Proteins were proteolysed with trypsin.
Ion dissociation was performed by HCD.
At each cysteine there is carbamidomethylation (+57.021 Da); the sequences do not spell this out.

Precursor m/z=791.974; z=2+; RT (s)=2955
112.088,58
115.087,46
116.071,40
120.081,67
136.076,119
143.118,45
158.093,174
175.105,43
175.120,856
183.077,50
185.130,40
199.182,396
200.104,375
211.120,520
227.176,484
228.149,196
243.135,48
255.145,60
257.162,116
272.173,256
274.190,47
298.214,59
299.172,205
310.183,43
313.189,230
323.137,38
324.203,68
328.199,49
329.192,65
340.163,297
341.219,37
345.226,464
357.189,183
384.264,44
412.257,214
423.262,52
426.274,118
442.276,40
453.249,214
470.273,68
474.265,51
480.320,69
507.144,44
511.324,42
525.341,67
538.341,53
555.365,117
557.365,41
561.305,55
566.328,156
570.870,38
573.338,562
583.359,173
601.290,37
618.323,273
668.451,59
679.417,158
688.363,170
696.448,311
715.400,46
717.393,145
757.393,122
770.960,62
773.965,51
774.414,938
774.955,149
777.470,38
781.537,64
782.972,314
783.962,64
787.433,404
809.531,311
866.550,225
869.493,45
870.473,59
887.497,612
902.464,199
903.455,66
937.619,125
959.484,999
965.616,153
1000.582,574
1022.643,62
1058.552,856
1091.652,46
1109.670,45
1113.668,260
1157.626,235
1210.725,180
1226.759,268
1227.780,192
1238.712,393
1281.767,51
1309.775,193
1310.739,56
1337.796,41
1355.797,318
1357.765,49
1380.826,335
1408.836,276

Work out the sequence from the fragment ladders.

Precursor record: m/z 791.974 | charge 2+ | neutral mass 1581.933 Da.

We read the y series from the C-terminus, starting from water plus a proton (19.018):
y1 175.120: +156.102 = R
y2 274.190: +99.070 = V
y3 345.226: +71.036 = A
y4 474.265: +129.039 = E
y5 561.305: +87.040 = S
y6 618.323: +57.018 = G
y7 717.393: +99.070 = V
y8 774.414: +57.021 = G
y9 887.497: +113.083 = L/I
y10 1000.582: +113.085 = L/I
y11 1113.668: +113.086 = L/I
y12 1226.759: +113.091 = L/I
y13 1355.797: +129.038 = E
End of the y ladder to MH+: 227.14 = a gap that could be A + R, or K + V, or L/I + N, or Q + V

b ladder from the N-terminus, baseline proton = 1.007:
b2 228.149: +227.142 = a gap that could be A + R, or L/I + N, or Q + V
b3 357.189: +129.040 = E
b4 470.273: +113.084 = L/I
b5 583.359: +113.086 = L/I
b6 696.448: +113.089 = L/I
b7 809.531: +113.083 = L/I
b8 866.550: +57.019 = G
b9 965.616: +99.066 = V
b10 1022.643: +57.027 = G
b11 1109.670: +87.027 = S
b12 1238.712: +129.042 = E
b14 1408.836: +170.124 = a gap that could be A + V, or G + L/I
End of the b ladder to MH+ - H2O: 156.09 = R

Result: [227.142]ELLLLGVGSEAVR, incomplete where a mass is shown. Read L as L or I.

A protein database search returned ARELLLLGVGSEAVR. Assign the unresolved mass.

227.142 = AR (calculated 227.138)
The whole peptide comes to 1581.920 Da, against 1581.933 measured.

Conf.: 0.99
Peak annotations:
m/z 774.41: y8
m/z 175.12: y1
m/z 887.50: y9
m/z 1000.58: y10
m/z 211.12: b2-NH3
m/z 227.18: internal LL
m/z 345.23: y3
m/z 199.18: internal LL-CO
m/z 1238.71: b12
m/z 1380.83: a14
m/z 1355.80: y13
m/z 782.97: parent-H2O 2+
m/z 809.53: b7
m/z 696.45: b6
m/z 340.16: b3-NH3
m/z 1408.84: b14
m/z 618.32: y6
m/z 1226.76: y12
m/z 1113.67: y11
m/z 866.55: b8
m/z 453.25: b4-NH3
m/z 228.15: b2
m/z 357.19: b3
m/z 1210.73: a12
m/z 158.09: y1-NH3
m/z 583.36: b5
m/z 679.42: b6-NH3
m/z 566.33: b5-NH3
m/z 965.62: b9
m/z 717.39: y7
m/z 937.62: a9
m/z 757.39: y8-NH3
m/z 555.37: a5
m/z 257.16: y2-NH3
m/z 470.27: b4
m/z 329.19: a3
m/z 781.54: a7
m/z 1022.64: b10
m/z 870.47: y9-NH3
m/z 668.45: a6
m/z 112.09: imm(R-NH3)
m/z 561.31: y5
m/z 474.27: y4
m/z 328.20: y3-NH3
m/z 243.14: internal EL
m/z 274.19: y2
m/z 1091.65: b11-H2O
m/z 1109.67: b11
m/z 869.49: y9-H2O
m/z 1337.80: y13-H2O
m/z 442.28: a4
m/z 601.29: y6-NH3